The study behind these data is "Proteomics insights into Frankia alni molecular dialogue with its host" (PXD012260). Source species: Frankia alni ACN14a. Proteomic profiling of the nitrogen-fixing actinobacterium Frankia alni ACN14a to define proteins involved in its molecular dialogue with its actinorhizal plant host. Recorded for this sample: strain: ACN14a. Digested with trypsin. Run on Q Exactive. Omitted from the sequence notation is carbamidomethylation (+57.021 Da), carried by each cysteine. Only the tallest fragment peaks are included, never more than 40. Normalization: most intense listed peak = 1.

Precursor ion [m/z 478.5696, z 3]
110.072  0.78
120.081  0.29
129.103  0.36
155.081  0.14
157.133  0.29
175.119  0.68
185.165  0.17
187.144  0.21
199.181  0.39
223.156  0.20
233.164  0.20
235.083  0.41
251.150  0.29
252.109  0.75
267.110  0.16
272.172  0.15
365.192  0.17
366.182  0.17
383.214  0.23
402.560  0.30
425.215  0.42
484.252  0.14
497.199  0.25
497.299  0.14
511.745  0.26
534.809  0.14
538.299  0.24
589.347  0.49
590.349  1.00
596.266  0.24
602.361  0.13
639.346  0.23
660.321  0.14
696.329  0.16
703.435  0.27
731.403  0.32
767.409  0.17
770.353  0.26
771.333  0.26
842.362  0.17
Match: HETEVAGATISYR (high)
Modifications: none
Precursor error: -5.4 ppm
Organism: Frankia alni
Observed mass: 1432.687 Da
Order not shown by the fragments: H1-E2, T3-E4, G7-A8, S11-Y12
Peak annotations: 110.072 -> immonium H | 175.119 -> y1 | 267.110 -> b2 | 425.215 -> y3 | 497.199 -> b4 | 538.299 -> y4 | 596.266 -> b5 | 639.346 -> y5 | 767.409 -> y7